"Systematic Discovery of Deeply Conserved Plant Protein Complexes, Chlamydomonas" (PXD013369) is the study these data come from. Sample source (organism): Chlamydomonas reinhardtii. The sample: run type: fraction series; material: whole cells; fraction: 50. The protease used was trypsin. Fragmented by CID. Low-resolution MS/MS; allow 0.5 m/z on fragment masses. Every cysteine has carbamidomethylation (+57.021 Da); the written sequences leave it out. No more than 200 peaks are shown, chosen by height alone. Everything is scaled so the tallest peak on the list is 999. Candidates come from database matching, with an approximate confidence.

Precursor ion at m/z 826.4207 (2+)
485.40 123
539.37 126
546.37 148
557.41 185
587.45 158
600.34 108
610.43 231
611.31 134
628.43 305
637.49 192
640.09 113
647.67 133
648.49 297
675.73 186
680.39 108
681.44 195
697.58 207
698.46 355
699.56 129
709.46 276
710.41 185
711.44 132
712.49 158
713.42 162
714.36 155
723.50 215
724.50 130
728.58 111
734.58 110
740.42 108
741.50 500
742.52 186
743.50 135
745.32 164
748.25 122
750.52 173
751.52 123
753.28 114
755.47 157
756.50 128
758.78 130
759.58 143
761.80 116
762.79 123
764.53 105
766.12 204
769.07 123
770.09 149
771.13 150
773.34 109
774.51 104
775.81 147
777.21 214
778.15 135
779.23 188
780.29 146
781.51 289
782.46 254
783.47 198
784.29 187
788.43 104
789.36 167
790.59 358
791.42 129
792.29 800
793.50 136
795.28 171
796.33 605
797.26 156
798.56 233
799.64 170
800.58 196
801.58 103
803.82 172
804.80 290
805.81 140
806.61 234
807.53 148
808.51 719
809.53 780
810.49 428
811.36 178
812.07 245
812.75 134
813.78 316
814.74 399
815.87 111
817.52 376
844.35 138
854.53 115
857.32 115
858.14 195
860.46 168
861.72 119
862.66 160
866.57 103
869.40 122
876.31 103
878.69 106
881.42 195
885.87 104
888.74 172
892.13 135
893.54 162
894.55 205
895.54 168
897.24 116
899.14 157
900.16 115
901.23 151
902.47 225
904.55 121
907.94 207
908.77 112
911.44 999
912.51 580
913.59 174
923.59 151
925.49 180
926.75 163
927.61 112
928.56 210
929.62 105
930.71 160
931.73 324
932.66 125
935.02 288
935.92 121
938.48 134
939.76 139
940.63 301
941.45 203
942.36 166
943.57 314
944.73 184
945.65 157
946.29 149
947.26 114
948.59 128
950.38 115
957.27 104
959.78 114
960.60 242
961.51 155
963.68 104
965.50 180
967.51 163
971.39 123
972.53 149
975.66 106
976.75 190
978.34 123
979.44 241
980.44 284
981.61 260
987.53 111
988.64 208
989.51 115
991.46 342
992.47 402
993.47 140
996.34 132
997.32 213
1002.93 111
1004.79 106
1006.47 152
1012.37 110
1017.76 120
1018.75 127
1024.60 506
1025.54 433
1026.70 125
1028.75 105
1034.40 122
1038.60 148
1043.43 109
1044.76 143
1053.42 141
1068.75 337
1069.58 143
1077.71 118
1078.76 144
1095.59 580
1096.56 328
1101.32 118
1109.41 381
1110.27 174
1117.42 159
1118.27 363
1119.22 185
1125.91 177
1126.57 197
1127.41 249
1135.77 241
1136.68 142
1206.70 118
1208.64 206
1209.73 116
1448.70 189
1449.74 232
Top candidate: SAVWLALSDYDNLGK
Chance of being right: 99%
Elemental formula: C75H114N18O24
Precursor mass error: +0.9 ppm
Bond coverage: 7 of 14
Protein match: Coenzyme Q-binding protein COQ10 START domain-containing protein (CHLRE_02g107750v5, A0A2K3E2R1)
Residues: 70-84
Taxon: Chlamydomonas reinhardtii
Residues the ladder does not order: S1-W4, S8-D9, D11-L13, G14-K15
Peak assignments: 546.37 y5, 709.46 y6 +Y, 911.44 y8 +SD, 1024.60 y9 +L, 1095.59 y10 +A, 1208.64 y11 +L, 557.41 b5, 628.43 b6 +A, 741.50 b7 +L, 943.57 b9 +SD, 1448.70 b13, 539.37 b5-H2O, 610.43 b6-H2O, 723.50 b7-H2O, 817.52 prec-H2O 2+, 724.50 b7-H2O M+1, 742.52 b7 M+1, 912.51 y8 M+1, 944.73 b9 M+1, 1096.56 y10 M+1, 1209.73 y11 M+1